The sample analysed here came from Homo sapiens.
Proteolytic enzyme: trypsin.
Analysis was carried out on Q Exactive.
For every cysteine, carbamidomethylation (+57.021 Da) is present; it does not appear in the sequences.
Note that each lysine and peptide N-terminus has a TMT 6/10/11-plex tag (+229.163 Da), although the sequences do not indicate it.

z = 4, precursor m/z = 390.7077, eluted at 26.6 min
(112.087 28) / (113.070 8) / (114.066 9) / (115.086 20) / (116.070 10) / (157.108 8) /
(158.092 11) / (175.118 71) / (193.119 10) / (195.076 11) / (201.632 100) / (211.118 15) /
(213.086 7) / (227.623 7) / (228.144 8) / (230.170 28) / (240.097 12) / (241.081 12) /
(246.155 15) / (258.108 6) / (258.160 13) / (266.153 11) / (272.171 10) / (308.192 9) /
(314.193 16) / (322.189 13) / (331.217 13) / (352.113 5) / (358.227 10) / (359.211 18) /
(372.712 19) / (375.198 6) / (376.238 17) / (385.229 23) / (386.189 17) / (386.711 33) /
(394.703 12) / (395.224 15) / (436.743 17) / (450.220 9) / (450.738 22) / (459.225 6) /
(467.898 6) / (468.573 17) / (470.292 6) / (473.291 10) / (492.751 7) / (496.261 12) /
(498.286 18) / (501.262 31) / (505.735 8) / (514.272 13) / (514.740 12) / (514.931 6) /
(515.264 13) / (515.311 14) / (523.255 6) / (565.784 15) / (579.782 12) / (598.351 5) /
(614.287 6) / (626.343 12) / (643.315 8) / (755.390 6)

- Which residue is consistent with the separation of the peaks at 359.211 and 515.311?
  With a residue mass of 156.101, arginine (R) matches the gap of 156.100.

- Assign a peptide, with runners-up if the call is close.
  ERQEQEEARR (confident, 99%)

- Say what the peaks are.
  y1	175.118
y2	331.217
y3(2+)	201.632
y4(2+)	266.153
y6(2+)	394.703
y7(2+)	459.225
y8(2+)	523.255
b1	359.211
b2	515.311
b2(2+)	258.160
b3(2+)	322.189
b4(2+)	386.711
b5(2+)	450.738
b6(2+)	515.264
b7(2+)	579.782
y1-18	157.108
y1-17	158.092
y2-17	314.193
y3-17	385.229
y3-17(2+)	193.119
y4-17	514.272
y5-17	643.315
y6-17(2+)	386.189
y7-18(2+)	450.220
y8-17(2+)	514.740
b2-17	498.286
b3-17	626.343
b4-17	755.390
int(AR)	228.144
int(QE-18)	240.097
int(QE)	258.108
imm R-17	112.087
intact tag	230.170

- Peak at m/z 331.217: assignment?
  For m/z 331.217, the assignment is y2: the last 2 residues (RR), charge 1+.